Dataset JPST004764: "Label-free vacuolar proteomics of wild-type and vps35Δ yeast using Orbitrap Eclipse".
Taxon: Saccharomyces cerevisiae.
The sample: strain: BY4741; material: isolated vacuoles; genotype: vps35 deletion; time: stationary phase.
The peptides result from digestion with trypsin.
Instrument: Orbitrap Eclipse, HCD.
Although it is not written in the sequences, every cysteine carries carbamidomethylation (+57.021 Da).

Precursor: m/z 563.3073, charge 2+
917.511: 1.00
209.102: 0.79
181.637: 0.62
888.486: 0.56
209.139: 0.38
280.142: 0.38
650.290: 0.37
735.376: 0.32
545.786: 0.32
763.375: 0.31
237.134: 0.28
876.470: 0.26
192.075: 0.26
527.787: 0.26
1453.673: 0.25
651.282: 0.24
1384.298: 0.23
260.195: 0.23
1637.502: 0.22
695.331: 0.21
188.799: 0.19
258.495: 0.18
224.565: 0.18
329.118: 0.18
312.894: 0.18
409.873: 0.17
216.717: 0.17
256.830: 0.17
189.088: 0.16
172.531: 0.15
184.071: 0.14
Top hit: AHALNEVMIK
Chance of being right: 99%
Precursor error: -1.0 ppm
Matched intensity: 32%
Bond coverage: 5 of 9
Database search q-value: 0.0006
Taxon: Saccharomyces cerevisiae
Order not fixed by the main ion series: L4-V7, I9-K10
Marked peaks:
* 260.195 = y2
* 917.511 = y8
* 527.787 = y9^2
* 209.102 = b2
* 280.142 = b3
* 735.376 = b7